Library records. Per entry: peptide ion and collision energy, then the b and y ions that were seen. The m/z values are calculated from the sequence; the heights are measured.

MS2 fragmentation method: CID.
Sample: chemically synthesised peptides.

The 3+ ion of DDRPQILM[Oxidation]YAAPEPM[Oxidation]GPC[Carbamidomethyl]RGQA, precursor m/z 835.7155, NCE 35
275.1350 : 6 [y3]
296.1370 : 4 [y5++]
363.1825 : 4 [b6++]
373.1741 : 11 [y7++]
387.1623 : 26 [b3]
431.2361 : 22 [y4]
484.2150 : 14 [b4]
493.2422 : 49 [b8++]
495.2182 : 447 [y9++]
574.7739 : 58 [b9++]
591.2668 : 36 [y5]
608.2659 : 999 [y11++]
610.2924 : 375 [b10++]
612.2736 : 49 [b5]
643.7844 : 298 [y12++]
645.8110 : 856 [b11++]
679.3030 : 57 [y13++]
688.3195 : 82 [y6]
694.3373 : 84 [b12++]
725.3577 : 101 [b6]
745.3410 : 141 [y7]
758.8586 : 174 [b13++]
760.8347 : 85 [y14++]
807.3851 : 155 [b14++]
838.4418 : 8 [b7]
880.9028 : 66 [b15++]
890.8944 : 51 [y16++]
892.3764 : 28 [y8]
909.4135 : 61 [b16++]
947.4365 : 24 [y17++]
957.9399 : 56 [b17++]
985.4772 : 119 [b8]
989.4291 : 298 [y9]
1011.4657 : 25 [y18++]
1037.9552 : 36 [b18++]
1116.0057 : 38 [b19++]
1118.4717 : 34 [y10]
1144.5165 : 85 [b20++]
1148.5405 : 38 [b9]
1195.5562 : 13 [y21++]
1208.5458 : 15 [b21++]
1215.5245 : 458 [y11]
1219.5776 : 99 [b10]
1286.5616 : 99 [y12]
1290.6147 : 423 [b11]
1357.5988 : 19 [y13]
1387.6675 : 1 [b12]
1516.7101 : 92 [b13]
1520.6621 : 7 [y14]
1613.7628 : 1 [b14]

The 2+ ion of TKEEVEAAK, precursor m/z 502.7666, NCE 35
147.1128 : 16 [y1]
218.1499 : 86 [y2]
230.1499 : 247 [b2]
244.6212 : 7 [b4++]
259.1526 : 13 [y5++]
289.1870 : 65 [y3]
359.1925 : 88 [b3]
388.1953 : 19 [y7++]
394.1953 : 70 [b7++]
418.2296 : 50 [y4]
452.2427 : 97 [y8++]
488.2351 : 65 [b4]
517.2980 : 84 [y5]
587.3035 : 28 [b5]
646.3406 : 205 [y6]
716.3461 : 33 [b6]
775.3832 : 999 [y7]
787.3832 : 64 [b7]
858.4203 : 78 [b8]

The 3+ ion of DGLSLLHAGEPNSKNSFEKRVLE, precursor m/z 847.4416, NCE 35
258.6606 : 1 [y4++]
261.1445 : 4 [y2]
286.1397 : 16 [b3]
360.2129 : 1 [y3]
373.1718 : 20 [b4]
387.2294 : 5 [y6++]
404.2216 : 3 [b8++]
486.2558 : 28 [b5]
497.2536 : 11 [b10++]
504.2797 : 10 [y8++]
516.3140 : 40 [y4]
561.3011 : 41 [y9++]
599.3399 : 39 [b6]
625.3486 : 41 [y10++]
644.4090 : 152 [y5]
646.3175 : 7 [b13++]
668.8646 : 38 [y11++]
710.3650 : 23 [b14++]
725.8860 : 15 [y12++]
736.3988 : 148 [b7]
767.3864 : 32 [b15++]
773.4516 : 108 [y6]
774.4125 : 509 [y13++]
807.4359 : 161 [b8]
838.9338 : 22 [y14++]
864.4574 : 25 [b9]
867.4445 : 447 [y15++]
884.4366 : 16 [b17++]
902.9630 : 620 [y16++]
920.5200 : 60 [y7]
948.9579 : 57 [b18++]
971.4925 : 999 [y17++]
993.5000 : 250 [b10]
1007.5520 : 96 [y8]
1013.0054 : 14 [b19++]
1028.0345 : 480 [y18++]
1084.5765 : 125 [y19++]
1090.5527 : 17 [b11]
1091.0560 : 17 [b20++]
1121.5950 : 145 [y9]
1128.0925 : 202 [y20++]
1140.5902 : 13 [b21++]
1184.6346 : 9 [y21++]
1204.5957 : 25 [b12]
1249.6899 : 14 [y10]
1291.6277 : 11 [b13]
1336.7219 : 11 [y11]
1419.7227 : 24 [b14]
1450.7649 : 4 [y12]
1547.8176 : 25 [y13]
1733.8817 : 4 [y15]

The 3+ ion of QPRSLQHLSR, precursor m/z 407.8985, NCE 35
175.1190 : 200 [y1]
188.1212 : 12 [y3++]
191.6135 : 16 [b3++]
226.1186 : 147 [b2]
235.1295 : 21 [b4++]
256.6506 : 653 [y4++]
262.1510 : 414 [y2]
320.6799 : 91 [y5++]
355.7008 : 97 [b6++]
375.2350 : 999 [y3]
377.2219 : 201 [y6++]
382.2197 : 196 [b3]
420.7379 : 99 [y7++]
424.2303 : 182 [b7++]
469.2518 : 96 [b4]
480.7723 : 233 [b8++]
498.7885 : 672 [y8++]
512.2939 : 746 [y4]
547.3149 : 400 [y9++]
582.3358 : 144 [b5]
640.3525 : 67 [y5]
710.3944 : 107 [b6]
753.4366 : 10 [y6]
840.4686 : 5 [y7]
847.4533 : 2 [b7]
960.5374 : 2 [b8]

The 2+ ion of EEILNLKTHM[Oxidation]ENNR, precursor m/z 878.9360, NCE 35
259.0925 : 43 [b2]
289.1619 : 22 [y2]
372.1765 : 125 [b3]
403.2048 : 168 [y3]
471.2687 : 18 [b8++]
485.2606 : 71 [b4]
523.2458 : 23 [y8++]
532.2474 : 264 [y4]
539.7982 : 5 [b9++]
579.7878 : 69 [y9++]
599.3035 : 185 [b5]
613.3159 : 6 [b10++]
636.8093 : 174 [y10++]
677.8372 : 43 [b11++]
679.2828 : 294 [y5]
693.3513 : 257 [y11++]
712.3876 : 221 [b6]
734.8586 : 6 [b12++]
749.8934 : 617 [y12++]
791.8801 : 45 [b13++]
814.4147 : 663 [y13++]
816.3417 : 609 [y6]
917.3894 : 999 [y7]
941.5302 : 222 [b8]
1045.4844 : 667 [y8]
1078.5891 : 188 [b9]
1158.5684 : 229 [y9]
1225.6245 : 71 [b10]
1272.6113 : 235 [y10]
1354.6671 : 74 [b11]
1385.6954 : 45 [y11]
1468.7101 : 24 [b12]
1582.7529 : 42 [b13]
1627.8220 : 14 [y13]

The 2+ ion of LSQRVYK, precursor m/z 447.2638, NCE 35
147.1128 : 165 [y1]
201.1234 : 100 [b2]
243.1452 : 5 [b4++]
283.1765 : 6 [y4++]
310.1761 : 323 [y2]
329.1819 : 23 [b3]
347.2057 : 199 [y5++]
374.2110 : 33 [b6++]
390.7218 : 803 [y6++]
409.2445 : 80 [y3]
485.2831 : 186 [b4]
565.3456 : 157 [y4]
584.3515 : 543 [b5]
693.4042 : 375 [y5]
747.4148 : 999 [b6]
780.4363 : 302 [y6]